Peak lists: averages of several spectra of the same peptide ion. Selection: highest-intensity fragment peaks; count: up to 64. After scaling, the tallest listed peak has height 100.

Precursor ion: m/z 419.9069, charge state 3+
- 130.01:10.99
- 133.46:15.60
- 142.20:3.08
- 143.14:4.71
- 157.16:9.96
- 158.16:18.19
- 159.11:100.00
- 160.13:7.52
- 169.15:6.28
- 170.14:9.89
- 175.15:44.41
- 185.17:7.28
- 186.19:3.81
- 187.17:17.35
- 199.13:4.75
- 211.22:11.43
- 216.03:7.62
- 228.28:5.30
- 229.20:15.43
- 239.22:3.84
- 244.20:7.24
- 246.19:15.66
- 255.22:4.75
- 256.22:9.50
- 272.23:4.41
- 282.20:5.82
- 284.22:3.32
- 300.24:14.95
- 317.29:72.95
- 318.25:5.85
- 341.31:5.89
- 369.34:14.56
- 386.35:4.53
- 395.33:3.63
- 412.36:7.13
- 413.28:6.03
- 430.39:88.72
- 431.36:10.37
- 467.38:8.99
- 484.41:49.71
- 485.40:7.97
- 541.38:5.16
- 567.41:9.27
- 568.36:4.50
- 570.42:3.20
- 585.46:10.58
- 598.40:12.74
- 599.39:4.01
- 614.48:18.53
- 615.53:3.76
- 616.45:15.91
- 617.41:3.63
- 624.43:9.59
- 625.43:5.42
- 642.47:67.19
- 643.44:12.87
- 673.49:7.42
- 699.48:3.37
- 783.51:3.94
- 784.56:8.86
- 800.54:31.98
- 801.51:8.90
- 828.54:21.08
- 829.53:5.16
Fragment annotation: 157.16: y1-H2O, 158.16: y1-NH3, 159.11: W immonium, 175.15: y1, 229.20: y2-NH3, 239.22: b2-NH3, 246.19: y2, 256.22: b2, 300.24: y3-NH3 or y5-NH3²⁺, 317.29: y3, 341.31: a3, 369.34: b3, 412.36: y4-H2O, 430.39: y4, 431.36: y4 iso1, 467.38: b4-NH3, 484.41: b4, 485.40: b4 iso1, 567.41: b5-H2O, 585.46: b5, 616.45: y5, 617.41: y5 iso1, 624.43: b6-H2O, 642.47: b6, 643.44: b6 iso1, 673.49: y6, 828.54: b7, 829.53: b7 iso1
ID: RVLDTGWLAAR (prob. 0.99)
Molecular formula: C56H92N18O15

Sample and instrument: The sample comes from Zea mays. Tandem mass spectra were obtained by HCD. Fragment m/z values are accurate only to about 0.5.